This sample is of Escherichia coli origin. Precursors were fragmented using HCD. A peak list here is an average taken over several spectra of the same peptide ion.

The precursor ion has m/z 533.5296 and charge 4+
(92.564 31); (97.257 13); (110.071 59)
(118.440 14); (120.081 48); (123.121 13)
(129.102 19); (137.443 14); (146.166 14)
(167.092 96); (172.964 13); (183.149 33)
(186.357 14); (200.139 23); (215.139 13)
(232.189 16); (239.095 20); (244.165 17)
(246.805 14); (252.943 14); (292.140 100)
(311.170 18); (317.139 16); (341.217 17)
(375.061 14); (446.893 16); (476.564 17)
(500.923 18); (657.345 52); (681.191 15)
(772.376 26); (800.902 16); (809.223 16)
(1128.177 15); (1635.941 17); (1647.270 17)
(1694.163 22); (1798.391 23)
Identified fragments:
110.071  imm H
129.102  y1-H2O
215.139  b2
244.165  y2
311.170  b3-H2O
341.217  y3
657.345  y5
Potential peptides:
1) ITNITDVTPIPHN[+0.9840]GC[+57.0215]RPPK [55%]
2) ITN[+0.9840]ITDVTPIPHNGC[+57.0215]RPPK [5%]
3) other [40%]
Same sequence; the site is what is uncertain.